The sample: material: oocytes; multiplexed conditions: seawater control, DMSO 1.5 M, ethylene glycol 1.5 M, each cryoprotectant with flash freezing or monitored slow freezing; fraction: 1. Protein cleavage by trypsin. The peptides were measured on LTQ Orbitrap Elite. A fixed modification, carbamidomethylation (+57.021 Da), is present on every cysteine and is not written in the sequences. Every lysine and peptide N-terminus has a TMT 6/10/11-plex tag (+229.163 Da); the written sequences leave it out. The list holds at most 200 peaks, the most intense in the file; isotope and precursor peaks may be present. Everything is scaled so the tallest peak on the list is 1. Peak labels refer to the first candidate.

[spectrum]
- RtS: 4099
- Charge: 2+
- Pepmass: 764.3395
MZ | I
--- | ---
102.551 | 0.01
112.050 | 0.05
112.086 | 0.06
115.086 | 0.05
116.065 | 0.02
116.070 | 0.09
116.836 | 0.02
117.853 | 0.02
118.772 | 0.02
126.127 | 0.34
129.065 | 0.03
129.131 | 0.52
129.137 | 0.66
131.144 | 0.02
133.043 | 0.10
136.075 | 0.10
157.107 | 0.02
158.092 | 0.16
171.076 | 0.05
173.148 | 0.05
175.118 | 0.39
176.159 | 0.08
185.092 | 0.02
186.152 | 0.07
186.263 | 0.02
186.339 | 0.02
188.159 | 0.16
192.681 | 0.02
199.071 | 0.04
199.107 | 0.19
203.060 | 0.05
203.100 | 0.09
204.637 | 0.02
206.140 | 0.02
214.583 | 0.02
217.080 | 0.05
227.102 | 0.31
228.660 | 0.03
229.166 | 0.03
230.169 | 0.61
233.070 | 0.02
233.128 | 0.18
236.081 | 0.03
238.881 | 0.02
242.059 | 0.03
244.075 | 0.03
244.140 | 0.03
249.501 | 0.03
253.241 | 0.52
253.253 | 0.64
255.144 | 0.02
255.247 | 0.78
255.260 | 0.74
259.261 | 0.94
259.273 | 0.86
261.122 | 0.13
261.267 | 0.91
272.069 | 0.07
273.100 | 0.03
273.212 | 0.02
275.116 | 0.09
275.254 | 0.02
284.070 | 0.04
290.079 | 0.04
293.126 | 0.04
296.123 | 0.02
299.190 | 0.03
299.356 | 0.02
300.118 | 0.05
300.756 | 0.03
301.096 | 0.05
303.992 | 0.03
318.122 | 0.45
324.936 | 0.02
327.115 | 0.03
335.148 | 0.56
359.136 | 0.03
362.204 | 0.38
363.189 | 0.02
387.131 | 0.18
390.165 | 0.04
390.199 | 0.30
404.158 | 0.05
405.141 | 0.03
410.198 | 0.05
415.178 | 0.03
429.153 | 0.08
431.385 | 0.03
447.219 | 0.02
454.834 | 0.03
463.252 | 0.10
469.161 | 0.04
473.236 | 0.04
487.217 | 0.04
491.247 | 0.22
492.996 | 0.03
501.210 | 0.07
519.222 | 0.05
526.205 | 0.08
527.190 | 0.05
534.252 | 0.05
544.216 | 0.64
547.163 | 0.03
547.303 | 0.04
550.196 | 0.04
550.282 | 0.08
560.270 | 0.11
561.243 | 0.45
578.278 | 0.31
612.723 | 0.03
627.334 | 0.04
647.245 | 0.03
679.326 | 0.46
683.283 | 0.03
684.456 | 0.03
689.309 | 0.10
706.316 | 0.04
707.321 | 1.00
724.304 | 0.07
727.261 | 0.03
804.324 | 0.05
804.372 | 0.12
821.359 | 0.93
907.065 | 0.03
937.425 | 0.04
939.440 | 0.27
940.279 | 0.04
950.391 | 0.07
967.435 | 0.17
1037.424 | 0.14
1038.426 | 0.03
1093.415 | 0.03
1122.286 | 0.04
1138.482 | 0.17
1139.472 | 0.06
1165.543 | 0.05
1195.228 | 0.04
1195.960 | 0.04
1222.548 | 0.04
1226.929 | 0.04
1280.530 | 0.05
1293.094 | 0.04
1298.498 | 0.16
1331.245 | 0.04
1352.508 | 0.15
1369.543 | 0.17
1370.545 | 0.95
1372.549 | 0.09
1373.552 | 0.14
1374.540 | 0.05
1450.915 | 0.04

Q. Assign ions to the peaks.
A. 175.118 is y1 +R | 335.148 is y2 +C | 561.243 is y4 +PE | 724.304 is y5 +Y | 821.359 is y6 +P | 950.391 is y7 +E | 1037.424 is y8 +S | 519.222 is y8++ | 1138.482 is y9 +T | 390.199 is b1 +C | 491.247 is b2 +T | 578.278 is b3 +S | 707.321 is b4 +E | 804.372 is b5 +P | 967.435 is b6 +Y | 157.107 is y1-H2O | 158.092 is y1-NH3 | 318.122 is y2-NH3 | 544.216 is y4-NH3 | 804.324 is y6-NH3 | 473.236 is b2-H2O | 560.270 is b3-H2O | 689.309 is b4-H2O | 362.204 is a1 | 463.252 is a2 | 550.282 is a3 | 679.326 is a4 | 939.440 is a6 | 387.131 is PEC internal | 390.165 is EPY internal | 415.178 is TSEP internal | 487.217 is EPYP internal | 550.196 is YPEC internal | 647.245 is PYPEC internal | 112.086 is Imm-R-NH3 | 133.043 is Imm-C(cam) | 136.075 is Imm-Y | 230.169 is intact tag | 126.127 is tag reporter | 129.131 is tag reporter | 129.137 is tag reporter | 131.144 is tag reporter | 1038.426 is y8 iso1

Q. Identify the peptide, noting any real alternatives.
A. CTSEPYPECR
Posterior probability: 0.99

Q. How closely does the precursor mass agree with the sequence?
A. The computed m/z is 764.3421; the error is therefore -3.4 ppm.

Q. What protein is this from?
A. Small subunit ribosomal protein S30 (MGAL_10B059443, A0A8B6FL48), residues 279 to 288 (not unique: other genes encoding it, 1).

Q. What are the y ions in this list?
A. y1, y2, y4, y5, y6, y7, y8 and y9.

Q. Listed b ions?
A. b1, b2, b3, b4, b5 and b6.